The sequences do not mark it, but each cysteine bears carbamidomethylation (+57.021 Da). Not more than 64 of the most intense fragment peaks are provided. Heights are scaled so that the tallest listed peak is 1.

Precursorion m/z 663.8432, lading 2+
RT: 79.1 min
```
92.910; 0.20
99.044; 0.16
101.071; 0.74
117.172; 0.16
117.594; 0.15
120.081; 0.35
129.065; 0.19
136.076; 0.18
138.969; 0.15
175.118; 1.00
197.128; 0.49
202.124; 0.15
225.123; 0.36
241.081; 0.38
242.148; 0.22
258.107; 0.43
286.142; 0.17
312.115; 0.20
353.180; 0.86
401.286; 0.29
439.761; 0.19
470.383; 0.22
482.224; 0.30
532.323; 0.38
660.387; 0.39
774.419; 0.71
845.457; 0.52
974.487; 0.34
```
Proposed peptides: {"[Gln->pyro-Glu]-QLQEANQMLLR": "99%"}
Calculated monoisotopic mass: 1325.6762 Da | Mass error: -3.3 ppm | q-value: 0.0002 | Species: Nitrospira moscoviensis | Neutral mass: 1325.672 Da | Order not fixed by the main ion series: Q1-L2
Peak annotations:
```
92.910; 0.20 n/a
99.044; 0.16 n/a
101.071; 0.74 immonium Q
117.172; 0.16 n/a
117.594; 0.15 n/a
120.081; 0.35 n/a
129.065; 0.19 n/a
136.076; 0.18 n/a
138.969; 0.15 n/a
175.118; 1.00 y1+
197.128; 0.49 a2+
202.124; 0.15 n/a
225.123; 0.36 b2+
241.081; 0.38 n/a
242.148; 0.22 internal-LQ
258.107; 0.43 internal-QE
286.142; 0.17 n/a
312.115; 0.20 n/a
353.180; 0.86 b3+
401.286; 0.29 y3+
439.761; 0.19 n/a
470.383; 0.22 n/a
482.224; 0.30 b4+
532.323; 0.38 y4+
660.387; 0.39 y5+
774.419; 0.71 y6+
845.457; 0.52 y7+
974.487; 0.34 n/a
```

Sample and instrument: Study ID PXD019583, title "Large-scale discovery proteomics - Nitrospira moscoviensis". The analysed material came from Nitrospira moscoviensis. Recorded for this sample: run type: fraction series; strain: M-1; genome: NZ_CP011801.1; material: cells; medium: NOB mineral salts medium with nitrite; setting: membrane bioreactor, steady state; extract: soluble protein fraction, high pH reversed-phase fractionated; fraction: high pH fraction 5. The protease here was trypsin. What were the spectra measured on? Q Exactive.